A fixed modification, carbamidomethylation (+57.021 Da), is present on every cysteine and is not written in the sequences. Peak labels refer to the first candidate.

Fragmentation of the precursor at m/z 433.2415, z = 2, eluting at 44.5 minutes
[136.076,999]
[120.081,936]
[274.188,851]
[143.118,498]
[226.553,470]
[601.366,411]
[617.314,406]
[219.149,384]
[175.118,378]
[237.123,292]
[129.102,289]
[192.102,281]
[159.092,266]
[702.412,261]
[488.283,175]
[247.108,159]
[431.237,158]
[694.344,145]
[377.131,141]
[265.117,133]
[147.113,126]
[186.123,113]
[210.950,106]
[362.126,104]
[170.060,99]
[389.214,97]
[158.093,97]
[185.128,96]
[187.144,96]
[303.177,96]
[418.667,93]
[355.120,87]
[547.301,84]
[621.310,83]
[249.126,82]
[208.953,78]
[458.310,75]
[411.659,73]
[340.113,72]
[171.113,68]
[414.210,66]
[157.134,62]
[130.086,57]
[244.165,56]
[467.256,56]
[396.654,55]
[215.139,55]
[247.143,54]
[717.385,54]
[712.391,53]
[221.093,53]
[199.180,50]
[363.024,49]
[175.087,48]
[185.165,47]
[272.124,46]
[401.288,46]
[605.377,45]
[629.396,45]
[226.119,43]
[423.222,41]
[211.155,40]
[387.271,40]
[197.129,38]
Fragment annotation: 175.118 = y1, 274.188 = y2, 389.214 = y3, 488.283 = y4, 601.366 = y5, 702.412 = y6, 265.117 = b2, 158.093 = y1-NH3, 247.108 = b2-H2O, 237.123 = a2, 136.076 = imm Y
Candidate peptides: {"YTIVDVR": "99%"}
PTMs: none
Molecular formula: C39H64N10O12
Backbone bonds with an ion: 6 of 6
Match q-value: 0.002
Source protein: Protein-export membrane protein SecF (secF, H9UE73)
Species: Fervidobacterium pennivorans
Observed mass: 864.468 Da
Order taken from the database: none

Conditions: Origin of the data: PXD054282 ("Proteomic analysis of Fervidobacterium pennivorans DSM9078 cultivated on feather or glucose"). The sample comes from Fervidobacterium pennivorans DSM 9078. Conditions of this sample: strain: DSM 9078; genome: CP003260. The protein sample was treated with trypsin for digestion. Mass spectrometer: Orbitrap Exploris 480.